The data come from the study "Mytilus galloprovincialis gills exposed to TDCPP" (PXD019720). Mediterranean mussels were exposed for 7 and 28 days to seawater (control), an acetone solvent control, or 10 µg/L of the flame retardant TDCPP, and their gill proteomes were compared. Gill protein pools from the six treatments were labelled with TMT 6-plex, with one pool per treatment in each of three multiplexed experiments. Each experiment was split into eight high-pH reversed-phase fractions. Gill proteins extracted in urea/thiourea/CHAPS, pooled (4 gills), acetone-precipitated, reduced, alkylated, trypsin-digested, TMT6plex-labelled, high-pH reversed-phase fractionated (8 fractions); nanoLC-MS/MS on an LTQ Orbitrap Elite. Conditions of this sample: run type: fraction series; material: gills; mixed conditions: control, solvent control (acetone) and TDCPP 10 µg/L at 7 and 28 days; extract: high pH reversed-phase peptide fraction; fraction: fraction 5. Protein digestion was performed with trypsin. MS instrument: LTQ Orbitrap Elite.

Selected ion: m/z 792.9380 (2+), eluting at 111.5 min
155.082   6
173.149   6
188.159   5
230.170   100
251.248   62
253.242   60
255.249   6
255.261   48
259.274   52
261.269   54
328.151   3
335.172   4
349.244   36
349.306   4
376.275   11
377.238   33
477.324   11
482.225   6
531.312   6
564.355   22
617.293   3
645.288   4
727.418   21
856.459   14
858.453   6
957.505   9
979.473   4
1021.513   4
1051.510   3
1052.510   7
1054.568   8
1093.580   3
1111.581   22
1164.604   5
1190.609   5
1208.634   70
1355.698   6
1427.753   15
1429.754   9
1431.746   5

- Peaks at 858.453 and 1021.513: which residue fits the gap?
  The step is 163.060; tyrosine (Y) has residue mass 163.063 and matches it.

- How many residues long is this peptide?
  Residues: 10.

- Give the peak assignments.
  376.275 (y1 +K(+229.16)), 477.324 (y2 +T), 564.355 (y3 +S), 727.418 (y4 +Y), 856.459 (y5 +E), 957.505 (y6 +T), 1054.568 (y7 +P), 1111.581 (y8 +G), 1208.634 (y9 +P), 377.238 (b1 +(+229.16)-F), 531.312 (b3 +PG), 858.453 (b6 +PTE), 1021.513 (b7 +Y), 1093.580 (y8-H2O), 349.244 (a1), 328.151 (int(PTE)), 482.225 (int(PGPTE)), 645.288 (int(PGPTEY)), 230.170 (tag ion)

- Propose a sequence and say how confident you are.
  (+229.16)-FPGPTEYSTK(+229.16)
How sure: near certain
Other contenders: -

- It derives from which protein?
  Uncharacterized protein (MGAL_10B075731, A0A8B6HFP0), residues 70 to 79.

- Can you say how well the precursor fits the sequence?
  A theoretical m/z of 792.9373 puts the error at +0.8 ppm.